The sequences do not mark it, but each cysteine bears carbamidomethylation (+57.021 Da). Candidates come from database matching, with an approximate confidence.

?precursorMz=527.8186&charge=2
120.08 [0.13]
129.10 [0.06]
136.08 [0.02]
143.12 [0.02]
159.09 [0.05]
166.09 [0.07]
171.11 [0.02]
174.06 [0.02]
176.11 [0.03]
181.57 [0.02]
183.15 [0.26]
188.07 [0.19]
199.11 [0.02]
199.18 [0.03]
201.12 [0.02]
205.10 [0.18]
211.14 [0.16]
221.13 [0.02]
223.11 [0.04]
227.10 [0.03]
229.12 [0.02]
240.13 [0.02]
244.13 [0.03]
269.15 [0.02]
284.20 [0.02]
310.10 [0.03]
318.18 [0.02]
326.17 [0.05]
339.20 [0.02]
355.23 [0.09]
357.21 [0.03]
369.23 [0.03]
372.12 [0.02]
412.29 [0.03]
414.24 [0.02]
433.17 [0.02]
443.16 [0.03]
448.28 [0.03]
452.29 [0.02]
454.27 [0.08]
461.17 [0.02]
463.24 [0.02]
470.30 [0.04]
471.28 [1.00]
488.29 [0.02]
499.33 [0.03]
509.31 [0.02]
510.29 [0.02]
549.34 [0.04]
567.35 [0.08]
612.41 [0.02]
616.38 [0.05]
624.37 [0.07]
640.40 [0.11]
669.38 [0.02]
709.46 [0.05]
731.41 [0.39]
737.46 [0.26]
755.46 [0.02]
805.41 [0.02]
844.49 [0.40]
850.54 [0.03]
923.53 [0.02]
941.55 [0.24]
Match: IPLDKLGLW
Confidence: high
Chemical formula: C52H83N11O12
Monoisotopic mass: 1053.6223 Da
Mass error: +0.4 ppm
Bond coverage: 7 of 8
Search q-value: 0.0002
Protein match: Peroxisomal membrane protein 11B (PEX11B, O96011)
Location: 220-228
Protein's organism: Homo sapiens
Neutral mass: 1053.623 Da
Order not fixed by the main ion series: L6-G7
Assigned peaks:
143.12	LG-CO internal
159.09	immonium W
171.11	LG internal
183.15	a2
201.12	LD-CO internal
205.10	y1
211.14	b2
229.12	LD internal
244.13	DK internal
284.20	LGL internal
318.18	y2
326.17	PLD internal
357.21	LDK internal
369.23	b7++
412.29	KLGL internal
414.24	y7-NH3++
454.27	PLDK internal
470.30	LDKL internal
471.28	y8++
488.29	y4
549.34	b5-H2O
567.35	b5
616.38	y5
624.37	PLDKLG internal
709.46	a7
731.41	y6
737.46	b7
844.49	y7
850.54	b8
923.53	y8-H2O
941.55	y8

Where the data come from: The biological source of the sample is Homo sapiens. Digestion was done with chymotrypsin. Setup: Orbitrap Eclipse, HCD.